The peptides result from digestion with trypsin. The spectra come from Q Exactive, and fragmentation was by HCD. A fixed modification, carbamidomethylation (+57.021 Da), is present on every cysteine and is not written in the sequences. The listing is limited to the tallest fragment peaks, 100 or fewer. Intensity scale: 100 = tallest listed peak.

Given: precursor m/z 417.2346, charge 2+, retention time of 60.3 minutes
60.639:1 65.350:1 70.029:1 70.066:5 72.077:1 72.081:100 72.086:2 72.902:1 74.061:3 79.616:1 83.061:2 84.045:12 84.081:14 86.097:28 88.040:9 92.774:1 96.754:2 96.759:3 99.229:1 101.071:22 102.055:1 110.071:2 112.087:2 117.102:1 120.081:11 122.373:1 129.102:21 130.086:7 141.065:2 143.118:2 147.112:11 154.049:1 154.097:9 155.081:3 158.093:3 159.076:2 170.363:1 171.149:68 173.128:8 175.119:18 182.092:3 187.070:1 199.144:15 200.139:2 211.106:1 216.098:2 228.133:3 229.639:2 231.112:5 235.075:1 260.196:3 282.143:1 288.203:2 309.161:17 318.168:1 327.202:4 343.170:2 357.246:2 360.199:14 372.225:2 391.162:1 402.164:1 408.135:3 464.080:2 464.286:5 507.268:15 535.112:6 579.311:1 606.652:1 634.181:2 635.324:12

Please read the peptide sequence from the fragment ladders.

Neutral mass 832.455 Da (precursor m/z 417.2346, 2+).

In the y series, reading runs from the C-terminus and begins at water plus a proton (19.018):
y1 175.119: +156.101 = R
y3 360.199: +185.080 = a gap (could be A + N, or G + Q, in either order)
y4 507.268: +147.069 = F
y5 635.324: +128.056 = Q
Subtract the last y ion from the whole peptide (MH+): 198.14 = maybe V + V

The b series is read from the N-terminus and starts from a proton (1.007):
b2 199.144: +198.137 = maybe V + V
b3 327.202: +128.058 = Q

Combined: [198.137 Da]QF[185.080 Da]R. These steps give only the mass of each gap.

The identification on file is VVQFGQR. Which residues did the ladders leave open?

VV weighs 198.137, for the gap of 198.137.
GQ weighs 185.080, for the gap of 185.080.
Calculated mass 832.456 Da; observed 832.455 Da.

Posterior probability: 85%
Fragment annotation: 72.081 V immonium; 84.045 Q-NH3 immonium; 101.071 Q immonium; 112.087 R-NH3 immonium; 120.081 F immonium; 158.093 y_1-NH3; 171.149 a_2; 175.119 y_1; 199.144 b_2; 200.139 int VQ-CO; 228.133 int VQ; 318.168 y_5++; 327.202 b_3; 343.170 y_3-NH3; 360.199 y_3; 507.268 y_4; 635.324 y_5